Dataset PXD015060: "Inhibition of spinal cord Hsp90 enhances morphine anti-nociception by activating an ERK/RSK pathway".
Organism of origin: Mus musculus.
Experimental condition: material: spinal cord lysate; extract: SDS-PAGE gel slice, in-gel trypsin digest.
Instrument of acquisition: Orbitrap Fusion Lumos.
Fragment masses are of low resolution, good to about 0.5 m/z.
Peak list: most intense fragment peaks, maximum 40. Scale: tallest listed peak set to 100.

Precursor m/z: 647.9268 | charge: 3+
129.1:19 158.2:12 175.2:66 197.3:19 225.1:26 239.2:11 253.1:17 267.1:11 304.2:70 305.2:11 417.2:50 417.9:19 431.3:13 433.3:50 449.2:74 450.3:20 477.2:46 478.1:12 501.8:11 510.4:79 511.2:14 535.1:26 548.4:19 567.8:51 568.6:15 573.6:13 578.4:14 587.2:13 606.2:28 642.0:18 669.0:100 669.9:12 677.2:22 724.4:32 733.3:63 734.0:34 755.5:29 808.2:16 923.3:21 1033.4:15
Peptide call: (-nh3)-QLDHESDDADREDEER [near certain]
Modified residues: ammonia loss on the N-terminus; Monoisotopic mass: 1940.7620 Da; Matched intensity: 78%; Cleavages seen: 11 of 15; Protein's organism: Mus musculus; Precursor neutral mass: 1940.759 Da
Peaks accounted for: y1-NH3 (158.2) | y1 (175.2) | b2 (225.1) | b4++ (239.2) | y2 (304.2) | y10+++ or y6++ (417.2) | y3 (433.3) | a4 (449.2) | b4 (477.2) | b4 iso1 (478.1) | y8++ (510.4) | y13+++ (535.1) | y4 (548.4) | y9++ (567.8) | y14+++ (573.6) | b5 (606.2) | prec-H2O+++ (642.0) | y11++ (669.0) | y5 (677.2) | y12-H2O++ (724.4) | y12++ (733.3) | b13++ (755.5) | b7 (808.2) | b8 (923.3)